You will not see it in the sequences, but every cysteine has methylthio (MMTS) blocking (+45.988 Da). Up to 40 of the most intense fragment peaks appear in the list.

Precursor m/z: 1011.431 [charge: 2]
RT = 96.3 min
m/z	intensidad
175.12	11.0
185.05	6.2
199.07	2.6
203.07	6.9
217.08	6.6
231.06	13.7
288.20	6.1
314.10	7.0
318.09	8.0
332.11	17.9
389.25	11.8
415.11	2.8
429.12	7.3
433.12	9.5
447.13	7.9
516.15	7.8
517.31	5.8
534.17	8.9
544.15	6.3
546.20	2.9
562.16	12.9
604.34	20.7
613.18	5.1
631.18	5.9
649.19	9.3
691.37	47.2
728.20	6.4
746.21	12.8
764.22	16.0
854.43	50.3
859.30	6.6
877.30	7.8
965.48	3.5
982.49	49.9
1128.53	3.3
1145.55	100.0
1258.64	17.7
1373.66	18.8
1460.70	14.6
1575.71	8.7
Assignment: DDTDDSDIYQYSSQTLR (99%)
Formula: C83H124N22O37; Explained intensity: 95%; Bond coverage: 15 of 16; Source protein: Protein PAL1 (PAL1, Q05518); Protein positions: 302-318; Species: Saccharomyces cerevisiae; Observed mass: 2020.847 Da
Interpreted peaks: 1145.55 -> y9+ | 854.43 -> y7+ | 982.49 -> y8+ | 691.37 -> y6+ | 604.34 -> y5+ | 1373.66 -> y11+ | 332.11 -> b3+ | 1258.64 -> y10+ | 764.22 -> b7+ | 1460.70 -> y12+ | 231.06 -> b2+ | 562.16 -> b5+ | 746.21 -> b7-H2O+ | 389.25 -> y3+ | 175.12 -> y1+ | 433.12 -> internal DDSD | 649.19 -> b6+ | 534.17 -> a5+ | 1575.71 -> y13+ | 318.09 -> internal DDS | 447.13 -> b4+ | 877.30 -> b8+ | 429.12 -> b4-H2O+ | 314.10 -> b3-H2O+ | 203.07 -> a2+ | 217.08 -> internal DT | 859.30 -> b8-H2O+ | 544.15 -> b5-H2O+ | 288.20 -> y2+ | 631.18 -> b6-H2O+ | 517.31 -> y4+ | 965.48 -> y8-NH3+ | 1128.53 -> y9-NH3+ | 199.07 -> internal DT-H2O

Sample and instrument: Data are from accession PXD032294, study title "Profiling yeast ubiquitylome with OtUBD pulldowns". The sample material stems from Saccharomyces cerevisiae. Sample conditions: material: whole cell lysate, affinity pulldown eluate; medium: YPD; time: mid-exponential phase. Enzyme: trypsin. Analysis was carried out on Q Exactive.